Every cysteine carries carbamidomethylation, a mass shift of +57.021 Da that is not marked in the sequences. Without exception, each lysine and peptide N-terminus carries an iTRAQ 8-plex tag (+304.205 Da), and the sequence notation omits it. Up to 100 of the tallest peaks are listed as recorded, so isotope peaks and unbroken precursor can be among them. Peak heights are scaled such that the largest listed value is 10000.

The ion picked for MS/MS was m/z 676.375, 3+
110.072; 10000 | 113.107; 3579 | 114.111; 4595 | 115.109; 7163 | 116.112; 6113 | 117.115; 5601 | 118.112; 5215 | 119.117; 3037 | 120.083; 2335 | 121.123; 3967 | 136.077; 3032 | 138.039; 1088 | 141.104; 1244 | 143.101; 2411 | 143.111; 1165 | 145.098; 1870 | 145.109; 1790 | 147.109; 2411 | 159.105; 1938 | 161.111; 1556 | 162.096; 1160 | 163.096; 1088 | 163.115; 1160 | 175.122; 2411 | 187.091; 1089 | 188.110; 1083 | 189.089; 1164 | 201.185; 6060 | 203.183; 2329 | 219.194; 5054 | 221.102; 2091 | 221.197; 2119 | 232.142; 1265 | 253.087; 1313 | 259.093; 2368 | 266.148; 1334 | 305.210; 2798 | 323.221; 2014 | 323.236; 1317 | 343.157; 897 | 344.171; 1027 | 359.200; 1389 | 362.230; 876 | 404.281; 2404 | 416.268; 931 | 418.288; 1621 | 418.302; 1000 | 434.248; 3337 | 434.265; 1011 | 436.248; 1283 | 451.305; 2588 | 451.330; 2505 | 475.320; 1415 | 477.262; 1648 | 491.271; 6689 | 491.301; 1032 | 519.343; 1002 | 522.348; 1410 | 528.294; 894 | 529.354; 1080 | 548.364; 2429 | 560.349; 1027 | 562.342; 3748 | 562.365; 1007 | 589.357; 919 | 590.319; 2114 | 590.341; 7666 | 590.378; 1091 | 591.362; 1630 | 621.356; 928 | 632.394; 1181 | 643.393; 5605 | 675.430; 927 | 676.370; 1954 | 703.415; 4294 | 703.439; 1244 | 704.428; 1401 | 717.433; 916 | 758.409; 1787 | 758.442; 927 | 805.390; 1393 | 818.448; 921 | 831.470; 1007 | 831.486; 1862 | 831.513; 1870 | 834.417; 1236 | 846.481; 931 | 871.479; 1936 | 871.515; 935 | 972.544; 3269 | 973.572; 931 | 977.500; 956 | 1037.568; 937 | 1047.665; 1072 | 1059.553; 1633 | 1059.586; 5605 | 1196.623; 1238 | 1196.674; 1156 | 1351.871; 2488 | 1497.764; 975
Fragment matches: y1 = 175.122; y2 = 232.142; y4 = 416.268; y5 = 529.354; y6 = 643.393; y7 = 758.409; y8 = 871.515; y8^2 = 436.248; y9 = 972.544; y10 = 1059.586; y11 = 1196.623; b1 = 434.248; b2 = 491.271; b3 = 590.341; b4 = 703.439; b5 = 831.486; b7^2 = 528.294; y11-NH3^2 = 590.319; b7-H2O = 1037.568; a3 = 562.342; imm. H = 110.072; tag reporter = 113.107; tag reporter = 114.111; tag reporter = 115.109; tag reporter = 116.112; tag reporter = 117.115; tag reporter = 118.112; tag reporter = 119.117
Candidate: EGVIQHSTIN[Deamidated]NLAIGR
Assignment confidence: 98%
Modifications: deamidation on N10; Formula: C80[13C]7H147N26[15N]O28; Calculated mass: 2026.1114 Da; Share of listed intensity explained: 45%; Cleavages seen: 14 of 15; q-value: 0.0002; Order not fixed by the main ion series: A13-I14

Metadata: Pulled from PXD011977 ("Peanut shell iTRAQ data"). Material from Arachis hypogaea was analysed. Recorded for this sample: run type: fraction series; material: shell; extract: high-pH reversed-phase peptide fraction; itraq channels: mixed treatment conditions. Proteins were cut into peptides with trypsin. Instrument | TripleTOF 5600.